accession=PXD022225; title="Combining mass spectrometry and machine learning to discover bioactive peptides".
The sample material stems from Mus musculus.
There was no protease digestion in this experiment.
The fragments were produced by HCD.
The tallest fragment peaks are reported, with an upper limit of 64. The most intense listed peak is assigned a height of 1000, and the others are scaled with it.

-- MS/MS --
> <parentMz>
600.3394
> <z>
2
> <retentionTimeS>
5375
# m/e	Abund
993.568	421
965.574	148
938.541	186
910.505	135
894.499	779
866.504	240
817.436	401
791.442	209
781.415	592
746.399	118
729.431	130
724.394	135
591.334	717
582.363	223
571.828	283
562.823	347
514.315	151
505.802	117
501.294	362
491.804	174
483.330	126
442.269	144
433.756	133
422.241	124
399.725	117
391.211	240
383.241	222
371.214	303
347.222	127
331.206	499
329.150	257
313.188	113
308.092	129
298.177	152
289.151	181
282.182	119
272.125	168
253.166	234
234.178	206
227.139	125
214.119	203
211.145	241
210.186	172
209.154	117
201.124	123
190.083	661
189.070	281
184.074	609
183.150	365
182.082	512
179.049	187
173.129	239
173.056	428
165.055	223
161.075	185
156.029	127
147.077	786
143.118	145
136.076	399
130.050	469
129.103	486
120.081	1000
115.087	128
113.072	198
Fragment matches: y2-NH3 173.056; y2 190.083; b2 227.139; y3-NH3 272.125; y3 289.151; b6^2+ 371.214; b3 383.241; b7-NH3^2+ 391.211; b7^2+ 399.725; b9^2+ 505.802; b10^2+ 562.823; precursor-H2O^2+ 591.334; b6-NH3 724.394; y7 746.399; b7-NH3 781.415; y8 817.436; b8-NH3 894.499; b9-NH3 993.568
Best hit: (ac)-ALRAMRGIVNG (99%)
Mods: acetylation on the N-terminus
Monoisotopic mass: 1198.6605 Da
Explained intensity: 34%
Backbone bonds with an ion: 8 of 10
Taxon: Mus musculus
Measured neutral mass: 1198.664 Da
Stretches of unproven order: A1-L2, M5-R6